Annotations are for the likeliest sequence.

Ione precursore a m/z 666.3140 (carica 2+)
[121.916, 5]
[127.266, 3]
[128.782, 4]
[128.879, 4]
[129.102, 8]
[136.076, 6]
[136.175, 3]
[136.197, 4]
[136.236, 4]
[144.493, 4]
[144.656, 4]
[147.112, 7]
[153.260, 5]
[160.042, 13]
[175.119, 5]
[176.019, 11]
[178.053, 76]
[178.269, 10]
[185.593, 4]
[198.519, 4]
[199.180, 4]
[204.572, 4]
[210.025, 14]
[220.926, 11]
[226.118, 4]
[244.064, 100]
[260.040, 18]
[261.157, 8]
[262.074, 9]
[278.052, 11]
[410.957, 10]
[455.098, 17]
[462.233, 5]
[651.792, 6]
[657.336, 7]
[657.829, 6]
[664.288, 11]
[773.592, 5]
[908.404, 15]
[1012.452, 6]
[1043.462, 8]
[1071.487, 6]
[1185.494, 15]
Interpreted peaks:
129.102	y1-H2O
136.076	immonium Y
147.112	y1
261.157	y2
664.288	b5
908.404	b7
1012.452	y8
1071.487	b8
1185.494	b9
Call: YRPSC[+57.0215]PFYNK (prob. 98%)
Mods: carbamidomethylation on C5; Precursor error: +0.5 ppm; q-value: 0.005; Precursor neutral mass: 1330.613 Da; Order not fixed by the main ion series: Y1-R2, P3-C5, P6-F7

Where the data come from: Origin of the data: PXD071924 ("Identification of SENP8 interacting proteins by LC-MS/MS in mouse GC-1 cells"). Species sampled: Mus musculus. The sample: strain: GC-1 spermatogonial cell line; material: cell lysate; extract: anti-Flag immunoprecipitation, in-gel digest. Digestion enzyme: trypsin. Instrument | Orbitrap Fusion Lumos. Multiply charged fragments may be listed at their singly charged m/z, since the data were charge-deconvoluted.